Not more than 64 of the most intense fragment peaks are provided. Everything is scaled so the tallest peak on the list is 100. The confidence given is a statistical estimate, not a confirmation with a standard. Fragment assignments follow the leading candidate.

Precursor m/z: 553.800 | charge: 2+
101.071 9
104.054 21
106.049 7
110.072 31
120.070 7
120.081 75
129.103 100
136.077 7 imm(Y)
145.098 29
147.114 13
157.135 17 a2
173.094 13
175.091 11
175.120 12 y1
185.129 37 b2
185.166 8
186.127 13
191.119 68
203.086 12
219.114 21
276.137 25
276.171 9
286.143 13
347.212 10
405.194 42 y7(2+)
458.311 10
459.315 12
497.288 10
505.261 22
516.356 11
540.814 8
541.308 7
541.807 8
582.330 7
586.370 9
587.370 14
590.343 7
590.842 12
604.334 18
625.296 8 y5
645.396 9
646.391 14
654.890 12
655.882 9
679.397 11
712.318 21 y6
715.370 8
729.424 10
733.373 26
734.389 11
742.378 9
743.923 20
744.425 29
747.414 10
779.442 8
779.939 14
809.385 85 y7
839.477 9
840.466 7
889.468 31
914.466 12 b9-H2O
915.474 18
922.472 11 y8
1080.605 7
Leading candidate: LALPSEASYR
How sure: 0.99
Alternatives: n/a
Modified residues: none
Explained intensity: 22%
Bond coverage: 5 of 9
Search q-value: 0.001
Order not fixed by the main ion series: L1-A2, E6-Y9

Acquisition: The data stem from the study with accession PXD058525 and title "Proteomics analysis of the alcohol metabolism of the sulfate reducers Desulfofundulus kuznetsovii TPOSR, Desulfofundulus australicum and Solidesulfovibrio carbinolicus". Proteins were subjected to digestion with trypsin. The mass spectrometer used was Orbitrap Exploris 480, with HCD as the fragmentation method.